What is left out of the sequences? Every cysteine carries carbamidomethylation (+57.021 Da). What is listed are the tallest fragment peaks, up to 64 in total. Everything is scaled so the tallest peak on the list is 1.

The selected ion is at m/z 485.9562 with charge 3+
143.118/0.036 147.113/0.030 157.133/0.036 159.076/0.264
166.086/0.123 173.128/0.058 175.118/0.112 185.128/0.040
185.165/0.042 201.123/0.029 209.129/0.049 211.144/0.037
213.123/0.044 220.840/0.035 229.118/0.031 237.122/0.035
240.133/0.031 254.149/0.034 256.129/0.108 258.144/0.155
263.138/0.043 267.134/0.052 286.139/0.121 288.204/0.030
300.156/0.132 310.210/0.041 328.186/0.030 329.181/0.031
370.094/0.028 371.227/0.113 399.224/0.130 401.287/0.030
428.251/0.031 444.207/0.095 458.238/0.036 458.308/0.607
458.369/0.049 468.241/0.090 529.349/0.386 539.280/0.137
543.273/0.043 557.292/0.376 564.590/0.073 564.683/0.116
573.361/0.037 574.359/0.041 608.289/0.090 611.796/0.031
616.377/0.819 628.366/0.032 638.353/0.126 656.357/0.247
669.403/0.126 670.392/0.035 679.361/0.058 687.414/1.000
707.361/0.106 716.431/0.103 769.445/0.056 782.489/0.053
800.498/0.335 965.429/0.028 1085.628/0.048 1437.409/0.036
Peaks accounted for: 175.118 = y1+; 288.204 = y2+; 401.287 = y3+; 458.308 = y4+; 529.349 = y5+; 616.377 = y6+; 687.414 = y7+; 800.498 = y8+; 1085.628 = y11+; 159.076 = b2+; 258.144 = b3+; 371.227 = b4+; 557.292 = b6+; 656.357 = b7+; 769.445 = b8+; 669.403 = y7-H2O+; 670.392 = y7-NH3+; 782.489 = y8-H2O+; 240.133 = b3-H2O+; 468.241 = b5-H2O+; 539.280 = b6-H2O+; 638.353 = b7-H2O+; 628.366 = a7+; 157.133 = int IA-CO; 185.128 = int IA; 201.123 = int LD-CO; 229.118 = int LD; 286.139 = int DAV; 300.156 = int LDA; 328.186 = int VLD; 329.181 = int SAGL; 399.224 = int AVLD
Candidate: SAVLDAVIASAGLLR (very strong, 99%)
Monoisotopic mass: 1454.8457 Da
Intensity explained: 77%
Source protein: 28S rRNA (cytosine-C(5))-methyltransferase (NSUN5, Q96P11)
Protein positions: 47-61
Protein's organism: Homo sapiens

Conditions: Material from Homo sapiens was analysed. Sample conditions: strain: NB4; material: cells; medium: RPMI-1640; method: label-free nanoLC-MS/MS, Q Exactive, Top10 HCD. Fragmentation technique: HCD.